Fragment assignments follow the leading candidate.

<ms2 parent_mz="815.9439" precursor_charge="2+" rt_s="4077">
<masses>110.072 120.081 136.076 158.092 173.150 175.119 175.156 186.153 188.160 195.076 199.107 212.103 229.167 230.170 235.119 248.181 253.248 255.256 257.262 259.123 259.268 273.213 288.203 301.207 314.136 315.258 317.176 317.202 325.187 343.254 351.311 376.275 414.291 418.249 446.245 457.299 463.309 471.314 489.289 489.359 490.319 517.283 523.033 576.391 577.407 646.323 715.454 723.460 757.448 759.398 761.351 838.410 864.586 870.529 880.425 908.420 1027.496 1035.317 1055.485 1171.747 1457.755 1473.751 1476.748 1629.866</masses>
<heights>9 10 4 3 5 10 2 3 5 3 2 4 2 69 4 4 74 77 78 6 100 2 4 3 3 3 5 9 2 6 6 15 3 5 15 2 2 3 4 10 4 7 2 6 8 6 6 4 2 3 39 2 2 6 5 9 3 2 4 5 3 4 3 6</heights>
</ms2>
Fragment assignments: imm(F) 120.08; cleaved tag 230.17; b1 317.20; a2 418.25; b2 446.25; a3 489.29; y2 489.36; b3 517.28; y3 576.39; b4 646.32; y4 723.46; b5 761.35; y5 870.53; a6 880.43; b6 908.42; a7 1027.50; b7 1055.49
Best match: [TMT6plex]-SEAEDFFSK[TMT6plex]I
Probability: 0.99
Modifications: a TMT 6/10/11-plex tag on the N-terminus and a TMT 6/10/11-plex tag on K9
Elemental formula: C69[13C]8H117N13[15N]2O23
Calculated mass: 1629.8656 Da
Precursor mass error: +4.7 ppm
Share of listed intensity explained: 29%
Termini: one end was not made by the enzyme
Stretches of unproven order: K9-I10

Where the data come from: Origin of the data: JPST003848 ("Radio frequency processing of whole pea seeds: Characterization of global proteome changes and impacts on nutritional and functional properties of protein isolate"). Species of origin: Lathyrus oleraceus subsp. oleraceus. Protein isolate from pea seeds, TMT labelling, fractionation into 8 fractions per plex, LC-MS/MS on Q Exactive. The sample: material: seed protein isolate. Proteolysis was carried out with trypsin. The experiment used Q Exactive as its mass spectrometer.